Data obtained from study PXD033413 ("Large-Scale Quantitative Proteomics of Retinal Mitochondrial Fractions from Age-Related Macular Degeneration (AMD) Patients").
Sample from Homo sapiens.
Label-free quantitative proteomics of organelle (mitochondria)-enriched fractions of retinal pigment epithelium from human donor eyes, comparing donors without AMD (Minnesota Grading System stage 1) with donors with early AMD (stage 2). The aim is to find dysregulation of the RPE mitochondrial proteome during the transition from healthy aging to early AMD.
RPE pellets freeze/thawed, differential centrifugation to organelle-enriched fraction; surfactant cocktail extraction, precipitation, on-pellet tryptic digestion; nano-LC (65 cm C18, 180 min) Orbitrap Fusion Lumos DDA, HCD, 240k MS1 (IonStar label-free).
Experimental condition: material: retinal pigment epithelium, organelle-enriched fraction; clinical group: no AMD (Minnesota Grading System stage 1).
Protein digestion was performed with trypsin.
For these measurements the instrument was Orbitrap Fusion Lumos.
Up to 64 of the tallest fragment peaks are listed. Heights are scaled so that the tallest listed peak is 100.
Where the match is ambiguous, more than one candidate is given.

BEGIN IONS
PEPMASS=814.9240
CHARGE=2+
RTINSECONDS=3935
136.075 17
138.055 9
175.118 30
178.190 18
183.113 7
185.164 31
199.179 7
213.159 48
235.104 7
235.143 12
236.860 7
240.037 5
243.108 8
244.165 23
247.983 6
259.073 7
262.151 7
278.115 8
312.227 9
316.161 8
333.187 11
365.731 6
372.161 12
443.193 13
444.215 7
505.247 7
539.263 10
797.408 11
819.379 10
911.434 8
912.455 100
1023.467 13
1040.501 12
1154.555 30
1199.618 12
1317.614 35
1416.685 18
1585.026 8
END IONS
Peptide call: IVVYNQPYINYSR (confidence 99%)
Chemical formula: C76H113N19O21
Theoretical neutral mass: 1627.8358 Da
Precursor mass error: -1.5 ppm
Share of listed intensity explained: 57%
Backbone bonds with an ion: 6 of 12
Order not shown by the fragments: I1-V2, N5-Q6, P7-Y11
Fragment annotation: 136.075: imm Y | 175.118: y1 | 185.164: a2 | 213.159: b2 | 243.108: int NQ | 262.151: y2 | 278.115: int YN | 312.227: b3 | 912.455: y7 | 1154.555: y9 | 1317.614: y10 | 1416.685: y11